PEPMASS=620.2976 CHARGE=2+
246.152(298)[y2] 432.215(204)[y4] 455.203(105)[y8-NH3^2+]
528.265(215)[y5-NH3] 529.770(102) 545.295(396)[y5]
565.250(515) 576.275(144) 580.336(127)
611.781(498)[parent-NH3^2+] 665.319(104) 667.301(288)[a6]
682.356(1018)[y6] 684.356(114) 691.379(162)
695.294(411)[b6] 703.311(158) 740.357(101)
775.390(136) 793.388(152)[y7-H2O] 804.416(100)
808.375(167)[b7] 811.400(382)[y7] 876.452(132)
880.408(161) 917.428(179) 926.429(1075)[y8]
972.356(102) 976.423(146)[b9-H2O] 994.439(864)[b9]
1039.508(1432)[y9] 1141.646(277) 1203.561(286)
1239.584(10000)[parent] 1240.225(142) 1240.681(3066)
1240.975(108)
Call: AELDEHIADAR - near certain
Formula: C51H82N16O20
Calculated monoisotopic mass: 1238.5891 Da
Precursor mass error: -6.8 ppm
Organism: Periconia digitata
Precursor neutral mass: 1238.581 Da
Stretches of unproven order: A1-E2, A8-D9, A10-R11

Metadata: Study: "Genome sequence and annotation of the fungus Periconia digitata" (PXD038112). Derived from Periconia digitata. Sample details: strain: Y3 (CNCM I-4278); material: mycelium. Protease for the digest: trypsin. MS/MS acquired on timsTOF Pro.